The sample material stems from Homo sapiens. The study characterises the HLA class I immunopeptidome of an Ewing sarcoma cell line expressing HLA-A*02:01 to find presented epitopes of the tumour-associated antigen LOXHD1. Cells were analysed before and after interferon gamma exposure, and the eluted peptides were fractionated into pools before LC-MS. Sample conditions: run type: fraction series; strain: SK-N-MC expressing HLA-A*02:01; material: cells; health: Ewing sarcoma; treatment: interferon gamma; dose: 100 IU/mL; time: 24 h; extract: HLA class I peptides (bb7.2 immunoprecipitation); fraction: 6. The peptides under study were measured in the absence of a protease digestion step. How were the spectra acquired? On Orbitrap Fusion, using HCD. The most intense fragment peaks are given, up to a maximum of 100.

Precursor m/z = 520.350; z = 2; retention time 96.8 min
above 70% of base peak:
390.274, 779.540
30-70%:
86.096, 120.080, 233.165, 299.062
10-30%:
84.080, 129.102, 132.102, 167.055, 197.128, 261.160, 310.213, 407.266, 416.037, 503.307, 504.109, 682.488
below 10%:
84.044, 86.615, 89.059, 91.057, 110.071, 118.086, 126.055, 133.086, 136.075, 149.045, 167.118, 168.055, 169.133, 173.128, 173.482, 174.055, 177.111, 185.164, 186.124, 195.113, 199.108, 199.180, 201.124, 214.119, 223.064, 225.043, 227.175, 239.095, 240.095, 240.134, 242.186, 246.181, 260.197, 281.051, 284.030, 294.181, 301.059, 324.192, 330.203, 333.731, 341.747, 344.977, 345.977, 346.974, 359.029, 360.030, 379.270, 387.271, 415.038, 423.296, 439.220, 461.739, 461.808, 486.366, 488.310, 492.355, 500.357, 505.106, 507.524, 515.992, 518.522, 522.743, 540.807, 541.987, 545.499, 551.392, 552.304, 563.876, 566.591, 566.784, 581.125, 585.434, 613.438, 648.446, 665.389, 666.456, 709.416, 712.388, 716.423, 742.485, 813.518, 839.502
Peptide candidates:
* FLPPVLLKL [confident]
Modifications: none
Molecular formula: C54H90N10O10
Calculated monoisotopic mass: 1038.6841 Da
Explained intensity: 56%
Cleavages seen: 6 of 8
Protein match: Proteasome adapter and scaffold protein ECM29 (ECPAS, Q5VYK3)
Location: 39-47
Organism: Homo sapiens
Measured neutral mass: 1038.685 Da
Matched peaks: imm(K-NH3) = 84.080, imm(L/I) = 86.096, imm(F) = 120.080, y1 = 132.102, PP-CO internal = 167.118, PV-CO internal = 169.133, PP internal = 195.113, PV internal = 197.128, a2 = 233.165, y2-H2O = 242.186, y2 = 260.197, b2 = 261.160, PPV internal = 294.181, PVL internal = 310.213, y6++ = 341.747, y7++ = 390.274, LPPV internal = 407.266, PVLL internal = 423.296, y4 = 486.366, PVLLK internal = 551.392, y5 = 585.434, PPVLLK internal = 648.446, y6 = 682.488, y7 = 779.540
Probable co-eluting peptide: ILAELLLRV [z=2] - y1 = 118.086, b2 = 227.175, y3 = 387.271, y4 = 500.357, y5 = 613.438, y6 = 742.485, y7 = 813.518